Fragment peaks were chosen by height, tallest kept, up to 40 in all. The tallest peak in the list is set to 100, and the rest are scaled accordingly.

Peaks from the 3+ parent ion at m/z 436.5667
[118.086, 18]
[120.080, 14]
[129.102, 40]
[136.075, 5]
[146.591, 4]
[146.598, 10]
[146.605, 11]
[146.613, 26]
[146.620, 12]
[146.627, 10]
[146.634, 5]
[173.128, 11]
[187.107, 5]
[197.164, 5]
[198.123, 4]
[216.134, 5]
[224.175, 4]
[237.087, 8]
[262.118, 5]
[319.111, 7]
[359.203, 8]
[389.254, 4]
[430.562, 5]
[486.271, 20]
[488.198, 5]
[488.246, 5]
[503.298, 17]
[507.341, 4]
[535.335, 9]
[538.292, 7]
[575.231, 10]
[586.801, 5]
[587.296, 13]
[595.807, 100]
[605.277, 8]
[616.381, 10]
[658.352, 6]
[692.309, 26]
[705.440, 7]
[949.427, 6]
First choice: KLFNLSKEDDV
Confidence in the match: 99%
Mods: none
Elemental formula: C58H94N14O20
Explained intensity: 56%
Cleavages seen: 6 of 10
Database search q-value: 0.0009
Source protein: Small ribosomal subunit protein eS6 (RPS6, P62753)
Position in protein: 143-153
Protein's organism: Homo sapiens
Precursor neutral mass: 1306.678 Da
Order taken from the database: K1-F3, K7-D9
Explained peaks:
ion	m/z
y1+	118.09
imm(F)	120.08
internal SK-H2O	198.12
internal SK	216.13
b2-H2O+	224.18
internal FN	262.12
b3+	389.25
parent-H2O+++	430.56
b4-NH3+	486.27
internal KEDD	488.20
b4+	503.30
b9++	538.29
b10-H2O++	586.80
b10-NH3++	587.30
b10++	595.81
y5+	605.28
b5+	616.38
y6+	692.31

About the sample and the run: Sample species: Homo sapiens. The sample: run type: fraction series; strain: SK-N-MC expressing HLA-A*02:01; material: cells; health: Ewing sarcoma; treatment: interferon gamma; dose: 100 IU/mL; time: 24 h; extract: HLA class I peptides (bb7.2 immunoprecipitation); fraction: 10. Prep note: protease digestion skipped. Acquired on Orbitrap Fusion with HCD.